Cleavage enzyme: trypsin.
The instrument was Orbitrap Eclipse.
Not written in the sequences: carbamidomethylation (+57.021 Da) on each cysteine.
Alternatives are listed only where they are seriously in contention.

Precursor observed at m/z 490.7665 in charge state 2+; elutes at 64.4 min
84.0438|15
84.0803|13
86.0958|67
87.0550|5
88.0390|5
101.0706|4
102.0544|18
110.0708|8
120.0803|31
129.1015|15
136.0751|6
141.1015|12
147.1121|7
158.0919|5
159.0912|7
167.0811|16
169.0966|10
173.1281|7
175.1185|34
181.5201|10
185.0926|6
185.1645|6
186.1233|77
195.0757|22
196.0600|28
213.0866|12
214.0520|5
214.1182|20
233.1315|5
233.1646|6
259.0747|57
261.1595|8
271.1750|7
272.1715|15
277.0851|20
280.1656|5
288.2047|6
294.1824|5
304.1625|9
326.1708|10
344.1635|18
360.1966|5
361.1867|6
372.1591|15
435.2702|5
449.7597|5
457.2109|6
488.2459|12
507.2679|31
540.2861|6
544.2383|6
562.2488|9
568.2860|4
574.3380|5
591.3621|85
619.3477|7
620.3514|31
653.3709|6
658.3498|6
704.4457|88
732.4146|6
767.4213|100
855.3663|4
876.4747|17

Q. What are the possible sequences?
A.
  EM[+15.9949]IVGFLR | secure, 99%

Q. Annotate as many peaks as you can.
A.
- 84.0438: imm E-H2O
- 86.0958: imm L/I
- 102.0544: a1
- 120.0803: imm F
- 158.0919: y1-NH3
- 175.1185: y1
- 213.0866: b2-CH4SO
- 233.1646: internal-FL-CO
- 259.0747: b2-H2O
- 261.1595: internal-FL
- 271.1750: y2-NH3
- 277.0851: b2
- 288.2047: y2
- 326.1708: b3-CH4SO
- 360.1966: internal-M[+15.9949]IV
- 372.1591: b3-H2O
- 435.2702: y3
- 574.3380: y5-NH3
- 591.3621: y5
- 704.4457: y6

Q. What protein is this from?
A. Serine/threonine-protein kinase ROP17 (rop17, Q2PAY3), residues 553 to 560; it is shared, with other genes numbering 1.

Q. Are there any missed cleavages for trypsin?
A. Missed cleavages: none.

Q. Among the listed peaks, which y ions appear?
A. y1, y2, y3, y5 and y6.

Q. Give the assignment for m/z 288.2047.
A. Identity of m/z 288.2047: y2 - the last 2 residues (LR), charge 1+.